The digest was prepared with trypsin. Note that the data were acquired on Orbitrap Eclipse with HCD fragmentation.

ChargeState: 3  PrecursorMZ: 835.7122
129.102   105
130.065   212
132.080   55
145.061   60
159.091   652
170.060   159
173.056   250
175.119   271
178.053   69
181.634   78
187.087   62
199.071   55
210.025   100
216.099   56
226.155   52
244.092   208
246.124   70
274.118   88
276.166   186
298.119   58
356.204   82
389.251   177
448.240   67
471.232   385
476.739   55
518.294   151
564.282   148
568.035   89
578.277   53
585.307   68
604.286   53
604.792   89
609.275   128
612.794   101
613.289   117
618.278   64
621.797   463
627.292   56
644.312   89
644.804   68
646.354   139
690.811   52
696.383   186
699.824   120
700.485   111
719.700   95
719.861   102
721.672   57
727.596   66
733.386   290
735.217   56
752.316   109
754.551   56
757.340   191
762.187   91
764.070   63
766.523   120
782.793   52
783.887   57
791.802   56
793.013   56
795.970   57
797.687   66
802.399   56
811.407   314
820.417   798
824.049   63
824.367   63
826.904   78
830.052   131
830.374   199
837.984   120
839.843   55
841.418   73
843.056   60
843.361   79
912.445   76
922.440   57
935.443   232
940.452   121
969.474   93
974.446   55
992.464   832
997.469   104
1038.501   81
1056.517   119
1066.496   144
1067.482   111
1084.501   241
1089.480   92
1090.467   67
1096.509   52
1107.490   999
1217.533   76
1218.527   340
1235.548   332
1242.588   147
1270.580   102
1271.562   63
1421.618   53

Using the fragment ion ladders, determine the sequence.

Precursor: m/z 835.7122; charge: 3+; neutral mass: 2504.115 Da.

y ions, from the C-terminus, starting at water plus a proton (19.018):
y1 175.119: +156.101 = R
y2 276.166: +101.047 = T
y3 389.251: +113.085 = L/I
y4 518.294: +129.043 = E
y5 646.354: +128.060 = Q
y6 733.386: +87.032 = S
y7 820.417: +87.031 = S
y8 935.443: +115.026 = D
y9 992.464: +57.021 = G
y10 1107.490: +115.026 = D
y11 1235.548: +128.058 = Q
y12 1421.618: +186.070 = W
MH+ minus the last y ion: 1083.50 = a gap, not read here

b ions read from the N-terminal end; the starting point is a proton (1.007):
b2 173.056: +172.049 = a gap (could be D + G, in either order)
b3 244.092: +71.036 = A
b5 471.232: +227.140 = a gap (could be A + R, or L/I + N, or Q + V, in either order)
b7 696.383: +225.151 = a gap (could be K + P, in either order)
b8 811.407: +115.024 = D
b9 940.452: +129.045 = E
b10 997.469: +57.017 = G
b11 1084.501: +87.032 = S
b12 1270.580: +186.079 = W

That gives <172.049>A<227.140><225.151>DEGSWQDGDSSQELTR; these steps do not settle the rest. L is written for L/I.

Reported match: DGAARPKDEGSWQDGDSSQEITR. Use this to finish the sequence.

The gap of 172.049 is DG, calculated 172.048.
The gap of 227.140 is AR, calculated 227.138.
The gap of 225.151 is PK, calculated 225.148.
Whole peptide: calculated 2504.116 Da, measured 2504.115.

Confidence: confident, 99%
Matched peaks:
m/z 145.061: a2
m/z 159.091: immonium W
m/z 173.056: b2
m/z 175.119: y1
m/z 216.099: a3
m/z 226.155: int. PK
m/z 244.092: b3
m/z 246.124: int. SW-CO
m/z 274.118: int. SW
m/z 276.166: y2
m/z 356.204: int. GAAR
m/z 389.251: y3
m/z 471.232: b5
m/z 518.294: y4
m/z 609.275: y11-H2O 2+
m/z 618.278: y11 2+
m/z 646.354: y5
m/z 690.811: b13-H2O 2+
m/z 696.383: b7
m/z 699.824: b13 2+
m/z 733.386: y6
m/z 757.340: b14 2+
m/z 802.399: y7-H2O
m/z 811.407: b8
m/z 820.417: y7
m/z 843.361: b16 2+
m/z 922.440: b9-H2O
m/z 935.443: y8
m/z 940.452: b9
m/z 969.474: a10
m/z 974.446: y9-H2O
m/z 992.464: y9
m/z 997.469: b10
m/z 1066.496: b11-H2O
m/z 1067.482: b11-NH3
m/z 1084.501: b11
m/z 1089.480: y10-H2O
m/z 1090.467: y10-NH3
m/z 1107.490: y10
m/z 1217.533: y11-H2O
m/z 1218.527: y11-NH3
m/z 1235.548: y11
m/z 1242.588: a12
m/z 1270.580: b12
m/z 1421.618: y12